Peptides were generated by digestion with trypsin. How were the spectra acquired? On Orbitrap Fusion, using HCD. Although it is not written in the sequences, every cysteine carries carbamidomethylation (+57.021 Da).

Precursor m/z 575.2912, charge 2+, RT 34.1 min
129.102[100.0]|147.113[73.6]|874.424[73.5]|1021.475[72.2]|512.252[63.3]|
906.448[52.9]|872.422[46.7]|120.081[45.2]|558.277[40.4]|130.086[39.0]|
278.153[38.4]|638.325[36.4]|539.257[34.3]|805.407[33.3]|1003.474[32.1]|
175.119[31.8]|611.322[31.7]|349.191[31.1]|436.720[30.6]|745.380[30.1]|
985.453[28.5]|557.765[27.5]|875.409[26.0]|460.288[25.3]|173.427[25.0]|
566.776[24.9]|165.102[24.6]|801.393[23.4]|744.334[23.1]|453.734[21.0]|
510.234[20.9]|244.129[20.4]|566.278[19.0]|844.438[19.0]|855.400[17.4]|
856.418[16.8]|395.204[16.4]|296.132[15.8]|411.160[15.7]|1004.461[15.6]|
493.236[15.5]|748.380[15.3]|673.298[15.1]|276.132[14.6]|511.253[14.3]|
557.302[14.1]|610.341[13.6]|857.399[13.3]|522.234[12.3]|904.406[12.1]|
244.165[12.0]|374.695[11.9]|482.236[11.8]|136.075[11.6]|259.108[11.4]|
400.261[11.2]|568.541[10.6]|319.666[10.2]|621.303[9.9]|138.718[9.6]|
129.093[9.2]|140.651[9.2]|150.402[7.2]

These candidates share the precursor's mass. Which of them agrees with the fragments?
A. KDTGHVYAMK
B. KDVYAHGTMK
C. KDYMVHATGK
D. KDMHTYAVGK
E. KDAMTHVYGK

Best fit: A
Matched b and y ions stand at 19 for A, 9 for B, 6 for C, 6 for D and 6 for E.

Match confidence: 0.99
Ions assigned:
| m/z | ion |
|---|---|
| 129.10 | y1-H2O |
| 130.09 | y1-NH3 |
| 136.08 | Y immonium |
| 147.11 | y1 |
| 244.13 | b2 |
| 278.15 | y2 |
| 319.67 | b6(2+) |
| 349.19 | y3 |
| 374.70 | y6(2+) |
| 395.20 | int(TGHV) |
| 411.16 | int(DTGH) |
| 436.72 | b8(2+) |
| 453.73 | y8(2+) |
| 493.24 | b9-H2O(2+) |
| 512.25 | y4 |
| 522.23 | b5-NH3 |
| 539.26 | b5 |
| 566.28 | prec-H2O(2+) |
| 566.78 | prec-NH3(2+) |
| 611.32 | y5 |
| 621.30 | b6-NH3 |
| 638.33 | b6 |
| 748.38 | y6 |
| 801.39 | b7 |
| 805.41 | y7 |
| 855.40 | b8-NH3 |
| 872.42 | b8 |
| 906.45 | y8 |
| 985.45 | b9-H2O |
| 1003.47 | b9 |
| 1004.46 | y9-NH3 |
| 1021.48 | y9 |